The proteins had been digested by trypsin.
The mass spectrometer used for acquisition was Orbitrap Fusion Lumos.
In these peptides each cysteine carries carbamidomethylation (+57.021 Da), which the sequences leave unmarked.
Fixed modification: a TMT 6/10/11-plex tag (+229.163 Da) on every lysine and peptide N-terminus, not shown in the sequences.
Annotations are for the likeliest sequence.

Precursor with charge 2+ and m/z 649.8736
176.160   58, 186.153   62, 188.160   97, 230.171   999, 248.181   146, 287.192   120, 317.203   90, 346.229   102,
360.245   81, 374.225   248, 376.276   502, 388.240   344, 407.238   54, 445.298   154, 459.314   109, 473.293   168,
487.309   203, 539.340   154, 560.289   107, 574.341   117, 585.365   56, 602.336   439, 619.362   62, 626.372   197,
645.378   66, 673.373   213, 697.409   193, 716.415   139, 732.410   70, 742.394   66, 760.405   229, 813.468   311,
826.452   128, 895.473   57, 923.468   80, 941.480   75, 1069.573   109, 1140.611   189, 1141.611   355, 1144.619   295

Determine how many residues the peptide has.
8 residues in total.

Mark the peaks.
[(376.276, "y1"), (539.340, "y2"), (626.372, "y3"), (697.409, "y4"), (602.336, "b4"), (673.373, "b5"), (760.405, "b6"), (923.468, "b7"), (742.394, "b6-18"), (317.203, "a1"), (374.225, "a2"), (574.341, "a4"), (645.378, "a5"), (732.410, "a6"), (895.473, "a7"), (230.171, "tag ion")]

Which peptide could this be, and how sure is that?
DGSLASYK
Confidence: 0.95

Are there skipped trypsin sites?
No site was missed.

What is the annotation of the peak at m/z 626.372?
m/z 626.372 = y3; the last 3 residues (SYK), charge 1+.

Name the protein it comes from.
Dynein axonemal heavy chain 2 (Dnah2, P0C6F1), residues 4118 to 4125.

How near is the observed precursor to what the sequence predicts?
Referenced to the computed m/z of 649.8715, the error is +3.3 ppm.